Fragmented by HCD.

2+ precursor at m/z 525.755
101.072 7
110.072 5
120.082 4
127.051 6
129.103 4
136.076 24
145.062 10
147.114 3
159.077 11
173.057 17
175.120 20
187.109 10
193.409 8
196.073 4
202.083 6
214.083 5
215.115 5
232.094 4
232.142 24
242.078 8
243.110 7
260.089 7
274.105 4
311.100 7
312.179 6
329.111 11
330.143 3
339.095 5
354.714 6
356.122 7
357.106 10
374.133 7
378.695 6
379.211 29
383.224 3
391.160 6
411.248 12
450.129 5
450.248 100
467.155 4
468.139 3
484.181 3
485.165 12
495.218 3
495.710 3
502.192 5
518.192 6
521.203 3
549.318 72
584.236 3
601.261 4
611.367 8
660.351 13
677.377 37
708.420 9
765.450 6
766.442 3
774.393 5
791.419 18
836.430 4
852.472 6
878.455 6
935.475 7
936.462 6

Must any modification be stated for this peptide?
Yes, it has deamidation on N1.

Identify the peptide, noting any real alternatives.
N[Deamidated]GSNQVAFGR, probability 99%

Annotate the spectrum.
y4 = 450.248 | y5 = 549.318 | y6 = 677.377 | y3 = 379.211 | y2 = 232.142 | y1 = 175.120 | y7 = 791.419 | b2 = 173.057 | y6-NH3 = 660.351 | b5-NH3 = 485.165 | a2 = 145.062 | b4-NH3 = 357.106 | b3-H2O = 242.078 | imm Q = 101.072 | b3 = 260.089 | b4 = 374.133 | y9 = 935.475 | b4-H2O = 356.122 | int. NQ = 243.110 | y8 = 878.455 | int. SN = 202.083 | y7-NH3 = 774.393 | y2-NH3 = 215.115 | b5 = 502.192 | imm F = 120.082 | a3 = 232.094 | b6 = 601.261 | b5-H2O = 484.181 | b6-NH3 = 584.236 | int. SNQ = 330.143

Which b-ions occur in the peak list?
b2, b3, b4, b5 and b6.

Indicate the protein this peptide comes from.
Pancreatic alpha-amylase (AMY2A, P04746), residues 427 to 436 (not unique: other genes encoding it, 4).

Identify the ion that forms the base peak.
Peak m/z 450.248 -> y4: the last 4 residues (AFGR), charge 1+.